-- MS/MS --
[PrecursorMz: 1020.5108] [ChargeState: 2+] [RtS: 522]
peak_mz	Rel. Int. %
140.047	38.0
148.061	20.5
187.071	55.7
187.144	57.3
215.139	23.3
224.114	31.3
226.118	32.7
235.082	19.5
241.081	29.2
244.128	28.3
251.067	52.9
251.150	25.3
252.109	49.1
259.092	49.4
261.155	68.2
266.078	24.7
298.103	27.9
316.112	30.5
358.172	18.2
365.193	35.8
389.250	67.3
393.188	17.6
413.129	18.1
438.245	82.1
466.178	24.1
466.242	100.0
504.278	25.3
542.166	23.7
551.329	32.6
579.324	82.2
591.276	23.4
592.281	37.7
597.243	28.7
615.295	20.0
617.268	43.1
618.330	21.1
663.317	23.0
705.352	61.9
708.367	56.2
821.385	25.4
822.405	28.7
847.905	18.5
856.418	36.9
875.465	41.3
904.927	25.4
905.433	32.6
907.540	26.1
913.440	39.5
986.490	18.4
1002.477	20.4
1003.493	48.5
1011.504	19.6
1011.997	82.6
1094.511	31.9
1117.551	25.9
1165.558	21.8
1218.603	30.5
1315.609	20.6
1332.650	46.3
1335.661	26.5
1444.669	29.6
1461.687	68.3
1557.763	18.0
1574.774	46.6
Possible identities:
* TINHLENTNQGLSNDKNK	0.99
Elemental formula: C83H138N28O32 | Monoisotopic mass: 2039.0032 Da | Bond coverage: 12 of 17 | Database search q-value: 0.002 | Precursor neutral mass: 2039.007 Da
Interpreted peaks:
a2	187.144
b2	215.139
internal NH-28	224.114
y2-17	244.128
internal HL	251.150
internal NH	252.109
y2	261.155
internal NDK	358.172
internal INH	365.193
y3	389.250
a4	438.245
b4	466.242
y4	504.278
a5	551.329
b5	579.324
y6	705.352
b6	708.367
b7	822.405
y15-17(2+)	847.905
y15(2+)	856.418
y8	875.465
y16-17(2+)	904.927
y16-17(2+) iso1	905.433
y16(2+)	913.440
y9-17	986.490
parent-18(2+)	1011.504
parent-17(2+)	1011.997
y10	1117.551
b10	1165.558
y11	1218.603
y12-17	1315.609
y12	1332.650
b12	1335.661
y13-17	1444.669
y13	1461.687
y14-17	1557.763
y14	1574.774

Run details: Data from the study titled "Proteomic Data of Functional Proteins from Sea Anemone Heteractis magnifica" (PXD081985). Peptides were produced with trypsin as the protease. Spectra from Q Exactive, fragmentation method HCD.